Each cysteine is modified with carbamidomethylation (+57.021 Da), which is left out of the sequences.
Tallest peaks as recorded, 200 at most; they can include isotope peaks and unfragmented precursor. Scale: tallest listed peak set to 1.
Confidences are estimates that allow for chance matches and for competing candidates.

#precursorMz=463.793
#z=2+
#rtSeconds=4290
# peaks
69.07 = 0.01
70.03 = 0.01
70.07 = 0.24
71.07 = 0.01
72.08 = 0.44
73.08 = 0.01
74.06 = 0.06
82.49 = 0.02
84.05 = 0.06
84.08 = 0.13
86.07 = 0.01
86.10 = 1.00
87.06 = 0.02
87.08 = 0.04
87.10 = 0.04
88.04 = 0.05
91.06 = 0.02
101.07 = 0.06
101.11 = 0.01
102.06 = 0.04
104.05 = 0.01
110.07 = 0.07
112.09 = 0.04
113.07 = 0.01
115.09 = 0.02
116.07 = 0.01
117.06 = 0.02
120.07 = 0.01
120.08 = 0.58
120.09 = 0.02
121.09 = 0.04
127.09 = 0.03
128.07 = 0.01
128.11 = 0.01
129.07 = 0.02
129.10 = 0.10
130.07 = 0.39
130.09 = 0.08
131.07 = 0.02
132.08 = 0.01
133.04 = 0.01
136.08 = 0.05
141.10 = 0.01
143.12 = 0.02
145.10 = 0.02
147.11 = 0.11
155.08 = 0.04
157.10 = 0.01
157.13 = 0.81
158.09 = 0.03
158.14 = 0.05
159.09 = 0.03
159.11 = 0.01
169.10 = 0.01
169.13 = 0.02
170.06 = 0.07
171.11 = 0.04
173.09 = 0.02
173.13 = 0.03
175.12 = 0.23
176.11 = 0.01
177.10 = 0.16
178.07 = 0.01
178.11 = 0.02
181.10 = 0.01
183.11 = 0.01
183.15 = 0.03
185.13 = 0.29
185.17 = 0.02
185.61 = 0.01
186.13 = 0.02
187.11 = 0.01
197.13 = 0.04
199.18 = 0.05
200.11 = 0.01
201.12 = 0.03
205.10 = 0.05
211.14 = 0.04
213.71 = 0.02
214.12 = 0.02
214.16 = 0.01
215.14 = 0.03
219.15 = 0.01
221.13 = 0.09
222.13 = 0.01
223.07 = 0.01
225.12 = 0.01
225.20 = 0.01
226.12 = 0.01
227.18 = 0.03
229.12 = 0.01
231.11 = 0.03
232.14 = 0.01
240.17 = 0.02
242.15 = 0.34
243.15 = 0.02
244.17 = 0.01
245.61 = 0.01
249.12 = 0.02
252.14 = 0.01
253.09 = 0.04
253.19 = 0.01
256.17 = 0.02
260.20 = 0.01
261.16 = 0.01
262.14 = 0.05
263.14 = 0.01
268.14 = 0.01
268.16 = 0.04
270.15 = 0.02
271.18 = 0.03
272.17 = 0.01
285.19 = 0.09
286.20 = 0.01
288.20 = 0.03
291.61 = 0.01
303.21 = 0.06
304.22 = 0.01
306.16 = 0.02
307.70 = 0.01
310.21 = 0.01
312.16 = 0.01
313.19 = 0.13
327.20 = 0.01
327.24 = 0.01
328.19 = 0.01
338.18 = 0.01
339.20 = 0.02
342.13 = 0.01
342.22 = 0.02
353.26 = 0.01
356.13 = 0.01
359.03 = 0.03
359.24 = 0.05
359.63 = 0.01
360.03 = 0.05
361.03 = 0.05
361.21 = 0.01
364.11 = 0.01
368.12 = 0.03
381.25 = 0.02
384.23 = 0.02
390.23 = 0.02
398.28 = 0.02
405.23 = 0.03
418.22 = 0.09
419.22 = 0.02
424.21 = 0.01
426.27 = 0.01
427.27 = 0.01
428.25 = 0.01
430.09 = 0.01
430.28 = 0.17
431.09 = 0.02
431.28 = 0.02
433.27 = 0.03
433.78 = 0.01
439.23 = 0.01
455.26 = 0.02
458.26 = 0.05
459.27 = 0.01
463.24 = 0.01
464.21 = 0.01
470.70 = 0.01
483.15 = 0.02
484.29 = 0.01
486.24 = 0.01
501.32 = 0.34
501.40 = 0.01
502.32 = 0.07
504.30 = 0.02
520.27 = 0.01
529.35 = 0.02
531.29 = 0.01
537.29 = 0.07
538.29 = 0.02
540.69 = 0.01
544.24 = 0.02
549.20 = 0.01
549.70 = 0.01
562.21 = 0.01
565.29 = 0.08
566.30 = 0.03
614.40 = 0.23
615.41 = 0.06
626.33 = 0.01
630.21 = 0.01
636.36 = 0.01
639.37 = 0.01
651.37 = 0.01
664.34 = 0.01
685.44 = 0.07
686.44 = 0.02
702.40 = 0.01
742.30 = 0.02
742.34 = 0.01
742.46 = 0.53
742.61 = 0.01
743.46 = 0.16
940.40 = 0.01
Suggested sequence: ALGALAAALR 99%
Modified residues: none
Molecular formula: C41H75N13O11
Protein match: 2'-5'-oligoadenylate synthase 3 (OAS3, Q9Y6K5)
Protein positions: 32-41
Protein's organism: Homo sapiens
Observed mass: 925.571 Da
Order not fixed by the main ion series: A1-L2
Annotation: 86.10 (imm L/I), 157.13 (a2), 742.46 (y8), 501.32 (y5), 242.15 (b3), 185.13 (b2), 614.40 (y6), 175.12 (y1), 430.28 (y4), 743.46 (y8 iso1), 313.19 (b4), 285.19 (a4), 685.44 (y7), 502.32 (y5 iso1), 615.41 (y6 iso1), 101.07 (int(GA-CO)), 359.24 (y3), 158.14 (a2 iso1), 112.09 (imm R-NH3), 87.10 (imm L/I iso1), 171.11 (int(LG)), 271.18 (y2-NH3), 288.20 (y2), 158.09 (y1-NH3), 243.15 (b3 iso1), 129.07 (int(GA)), 342.22 (y3-NH3), 256.17 (int(ALA)), 686.44 (y7 iso1), 431.28 (y4 iso1), 398.28 (a5), 186.13 (b2 iso1), 143.12 (int(LG-CO)), 214.12 (int(AAA)), 307.70 (y6 2+), 327.20 (int(ALAA)), 286.20 (a4 iso1), 214.16 (a3), 426.27 (b5), 484.29 (y5-NH3)

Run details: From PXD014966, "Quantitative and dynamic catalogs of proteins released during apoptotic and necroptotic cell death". The sample was obtained from Homo sapiens. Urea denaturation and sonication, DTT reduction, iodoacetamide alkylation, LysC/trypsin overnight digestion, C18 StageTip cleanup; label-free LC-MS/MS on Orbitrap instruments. Sample conditions: time: 7 h; method: label-free. Peptides were generated by digestion with trypsin. Fragmentation was carried out by HCD.